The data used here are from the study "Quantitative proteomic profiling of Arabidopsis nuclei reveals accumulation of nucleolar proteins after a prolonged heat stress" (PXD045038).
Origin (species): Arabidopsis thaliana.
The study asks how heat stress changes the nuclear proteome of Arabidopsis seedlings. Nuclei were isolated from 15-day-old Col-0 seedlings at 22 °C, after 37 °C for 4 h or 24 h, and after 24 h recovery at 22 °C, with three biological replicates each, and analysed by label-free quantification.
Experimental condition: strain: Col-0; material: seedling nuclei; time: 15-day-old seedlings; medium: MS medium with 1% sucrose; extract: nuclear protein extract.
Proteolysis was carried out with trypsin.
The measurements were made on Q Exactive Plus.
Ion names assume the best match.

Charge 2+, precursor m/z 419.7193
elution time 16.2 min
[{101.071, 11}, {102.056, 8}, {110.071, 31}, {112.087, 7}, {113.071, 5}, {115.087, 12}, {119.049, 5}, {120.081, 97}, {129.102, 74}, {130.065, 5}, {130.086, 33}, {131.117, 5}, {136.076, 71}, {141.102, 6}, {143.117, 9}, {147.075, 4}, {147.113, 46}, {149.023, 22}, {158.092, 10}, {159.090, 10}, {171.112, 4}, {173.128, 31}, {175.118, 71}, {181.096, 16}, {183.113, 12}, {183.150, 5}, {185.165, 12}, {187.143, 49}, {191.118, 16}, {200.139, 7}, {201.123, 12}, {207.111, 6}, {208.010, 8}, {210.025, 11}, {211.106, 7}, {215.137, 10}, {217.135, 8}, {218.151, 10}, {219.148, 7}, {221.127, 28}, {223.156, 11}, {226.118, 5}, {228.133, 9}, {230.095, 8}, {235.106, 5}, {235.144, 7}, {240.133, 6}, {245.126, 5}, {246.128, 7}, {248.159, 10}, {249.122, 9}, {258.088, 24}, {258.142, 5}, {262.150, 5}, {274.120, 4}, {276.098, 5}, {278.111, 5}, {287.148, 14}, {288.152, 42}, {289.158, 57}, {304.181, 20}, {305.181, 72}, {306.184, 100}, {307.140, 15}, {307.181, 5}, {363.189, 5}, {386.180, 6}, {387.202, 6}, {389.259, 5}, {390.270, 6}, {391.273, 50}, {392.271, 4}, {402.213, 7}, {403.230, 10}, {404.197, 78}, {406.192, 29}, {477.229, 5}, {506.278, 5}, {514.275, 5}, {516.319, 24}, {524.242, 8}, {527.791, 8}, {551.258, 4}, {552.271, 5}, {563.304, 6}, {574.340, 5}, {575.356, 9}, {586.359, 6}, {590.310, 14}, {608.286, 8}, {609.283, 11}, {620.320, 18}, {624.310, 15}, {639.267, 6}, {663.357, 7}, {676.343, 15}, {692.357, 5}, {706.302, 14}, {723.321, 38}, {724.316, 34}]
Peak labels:
* 120.081 = immonium F
* 129.102 = y1-H2O
* 130.086 = y1-NH3
* 147.113 = y1
* 221.127 = a2
* 248.159 = y2
* 249.122 = b2
* 287.148 = y5-NH3(2+)
* 363.189 = y3
* 477.229 = y4
* 590.310 = y5
Assignment: TFLNDTK
Probability: 80%